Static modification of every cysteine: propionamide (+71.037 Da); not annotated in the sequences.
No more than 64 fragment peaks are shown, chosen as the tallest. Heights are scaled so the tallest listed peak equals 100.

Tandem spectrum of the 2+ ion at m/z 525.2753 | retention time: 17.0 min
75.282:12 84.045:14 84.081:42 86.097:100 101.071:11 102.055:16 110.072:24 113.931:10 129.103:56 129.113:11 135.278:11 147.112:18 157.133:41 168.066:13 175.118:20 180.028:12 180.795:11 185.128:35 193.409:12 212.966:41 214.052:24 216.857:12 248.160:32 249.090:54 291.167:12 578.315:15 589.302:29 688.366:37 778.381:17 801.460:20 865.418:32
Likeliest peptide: TM[Oxidation]IVSQAQR
Assignment confidence: secure, 98%
Molecular formula: C42H76N14O15S
Theoretical neutral mass: 1048.5335 Da
Error: +2.4 ppm
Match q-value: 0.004
Neutral mass: 1048.536 Da
Peaks accounted for: immonium Q-NH3 84.05 | immonium L/I 86.10 | immonium Q 101.07 | immonium R 129.11 | y1 175.12 | b2 249.09 | y5 589.30 | y6 688.37 | y7 801.46

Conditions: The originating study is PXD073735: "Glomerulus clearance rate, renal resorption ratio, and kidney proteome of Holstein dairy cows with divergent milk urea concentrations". The sample under study is from Bos taurus. The sample: strain: German Holstein; material: kidney cortex and medulla; medium: total mixed ration, 15% crude protein. Digestion enzyme: trypsin. Measurements were performed with Q Exactive HF as the instrument.